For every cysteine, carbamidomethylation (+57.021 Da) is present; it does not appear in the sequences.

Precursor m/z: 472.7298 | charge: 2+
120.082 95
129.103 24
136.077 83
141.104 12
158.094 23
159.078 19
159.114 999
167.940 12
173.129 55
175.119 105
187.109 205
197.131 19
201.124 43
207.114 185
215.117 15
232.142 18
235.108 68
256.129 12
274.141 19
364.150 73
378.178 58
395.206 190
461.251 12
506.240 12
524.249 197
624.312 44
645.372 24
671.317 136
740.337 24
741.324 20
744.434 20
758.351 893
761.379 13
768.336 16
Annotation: 175.12 is y1 +R; 232.14 is y2 +G; 395.21 is y3 +Y; 524.25 is y4 +E; 671.32 is y5 +F; 758.35 is y6 +S; 187.11 is b2 +SV; 274.14 is b3 +S; 158.09 is y1-NH3; 215.12 is y2-NH3; 378.18 is y3-NH3; 506.24 is y4-H2O; 740.34 is y6-H2O; 741.32 is y6-NH3; 256.13 is b3-H2O; 159.11 is a2; 207.11 is internal SF-CO; 235.11 is internal SF; 364.15 is internal SFE; 120.08 is imm(F); 136.08 is imm(Y)
Best candidate: SVSFEYGR
Est. probability: 0.99
Calculated mass: 943.4399 Da
Error: +5.4 ppm
Share of listed intensity explained: 92%
Backbone bonds with an ion: 6 of 7
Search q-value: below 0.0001
Observed mass: 943.445 Da

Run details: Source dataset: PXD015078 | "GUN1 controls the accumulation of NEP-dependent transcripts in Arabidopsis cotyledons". The specimen is from Arabidopsis thaliana. Sample details: strain: Col-0; genotype: wild type; material: seedlings (cotyledons); treatment: lincomycin; time: 6 days after sowing; extract: soluble protein fraction. Protease used: trypsin. The mass spectrometer was Q Exactive.